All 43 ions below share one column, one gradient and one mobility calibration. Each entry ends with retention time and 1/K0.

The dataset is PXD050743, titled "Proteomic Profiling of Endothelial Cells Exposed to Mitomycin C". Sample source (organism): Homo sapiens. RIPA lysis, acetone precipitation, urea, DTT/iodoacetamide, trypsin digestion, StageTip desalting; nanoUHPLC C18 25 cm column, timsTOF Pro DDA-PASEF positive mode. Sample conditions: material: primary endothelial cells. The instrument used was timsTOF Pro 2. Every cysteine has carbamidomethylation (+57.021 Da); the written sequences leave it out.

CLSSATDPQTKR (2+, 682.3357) RT 7.3 min; 1/K0 = 1.014
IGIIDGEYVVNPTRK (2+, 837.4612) RT 32.6 min; 1/K0 = 1.126
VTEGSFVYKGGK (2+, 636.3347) RT 12.5 min; 1/K0 = 0.986
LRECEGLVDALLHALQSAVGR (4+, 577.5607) RT 63.0 min; 1/K0 = 0.844
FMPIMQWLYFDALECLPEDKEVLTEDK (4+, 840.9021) RT 63.7 min; 1/K0 = 1.000
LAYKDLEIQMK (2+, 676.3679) RT 28.9 min; 1/K0 = 1.007
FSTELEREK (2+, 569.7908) RT 11.1 min; 1/K0 = 0.926
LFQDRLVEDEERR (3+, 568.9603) RT 18.0 min; 1/K0 = 0.834
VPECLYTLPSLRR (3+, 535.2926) RT 35.4 min; 1/K0 = 0.841
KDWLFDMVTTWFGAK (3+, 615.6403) RT 63.4 min; 1/K0 = 0.833
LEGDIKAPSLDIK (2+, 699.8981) RT 29.6 min; 1/K0 = 1.019
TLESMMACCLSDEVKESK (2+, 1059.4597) RT 40.4 min; 1/K0 = 1.285
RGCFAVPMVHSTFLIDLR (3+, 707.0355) RT 51.4 min; 1/K0 = 0.949
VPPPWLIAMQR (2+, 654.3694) RT 50.5 min; 1/K0 = 0.949
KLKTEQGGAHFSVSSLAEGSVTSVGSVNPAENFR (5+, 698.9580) RT 39.5 min; 1/K0 = 1.068
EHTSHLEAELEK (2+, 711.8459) RT 10.1 min; 1/K0 = 0.998
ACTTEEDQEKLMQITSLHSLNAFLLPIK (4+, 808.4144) RT 59.6 min; 1/K0 = 1.027
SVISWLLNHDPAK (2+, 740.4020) RT 52.8 min; 1/K0 = 1.062
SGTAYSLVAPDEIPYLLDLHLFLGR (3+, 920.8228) RT 63.5 min; 1/K0 = 1.107
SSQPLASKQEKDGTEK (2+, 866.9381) RT 6.0 min; 1/K0 = 1.099
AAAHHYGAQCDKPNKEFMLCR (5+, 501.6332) RT 11.8 min; 1/K0 = 0.847
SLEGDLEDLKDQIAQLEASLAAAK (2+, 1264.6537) RT 63.1 min; 1/K0 = 1.396
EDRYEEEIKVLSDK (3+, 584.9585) RT 23.7 min; 1/K0 = 0.866
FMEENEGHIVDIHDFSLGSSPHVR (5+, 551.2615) RT 38.2 min; 1/K0 = 0.888
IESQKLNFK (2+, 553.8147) RT 12.6 min; 1/K0 = 0.895
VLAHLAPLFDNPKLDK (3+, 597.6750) RT 37.2 min; 1/K0 = 0.900
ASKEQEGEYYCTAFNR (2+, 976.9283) RT 16.8 min; 1/K0 = 1.127
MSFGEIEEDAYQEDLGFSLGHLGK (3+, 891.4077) RT 56.7 min; 1/K0 = 1.114
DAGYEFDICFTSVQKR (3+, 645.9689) RT 40.9 min; 1/K0 = 0.919
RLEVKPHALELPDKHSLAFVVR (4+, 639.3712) RT 33.9 min; 1/K0 = 0.962
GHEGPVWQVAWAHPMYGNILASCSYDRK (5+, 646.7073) RT 47.7 min; 1/K0 = 0.931
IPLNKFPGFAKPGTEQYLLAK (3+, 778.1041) RT 42.0 min; 1/K0 = 0.945
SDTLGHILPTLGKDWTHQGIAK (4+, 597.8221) RT 41.6 min; 1/K0 = 0.861
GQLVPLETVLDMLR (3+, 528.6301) RT 63.6 min; 1/K0 = 0.855
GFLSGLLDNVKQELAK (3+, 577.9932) RT 59.0 min; 1/K0 = 0.859
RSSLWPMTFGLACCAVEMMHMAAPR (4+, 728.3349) RT 61.4 min; 1/K0 = 0.964
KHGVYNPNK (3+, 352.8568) RT 3.6 min; 1/K0 = 0.686
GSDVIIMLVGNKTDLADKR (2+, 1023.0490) RT 40.8 min; 1/K0 = 1.271
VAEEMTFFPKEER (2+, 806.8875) RT 28.5 min; 1/K0 = 1.096
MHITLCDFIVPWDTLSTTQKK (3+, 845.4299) RT 58.1 min; 1/K0 = 1.027
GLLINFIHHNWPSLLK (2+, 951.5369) RT 55.8 min; 1/K0 = 1.230
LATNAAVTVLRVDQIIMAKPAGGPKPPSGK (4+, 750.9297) RT 46.5 min; 1/K0 = 1.071
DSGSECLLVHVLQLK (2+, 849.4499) RT 53.2 min; 1/K0 = 1.164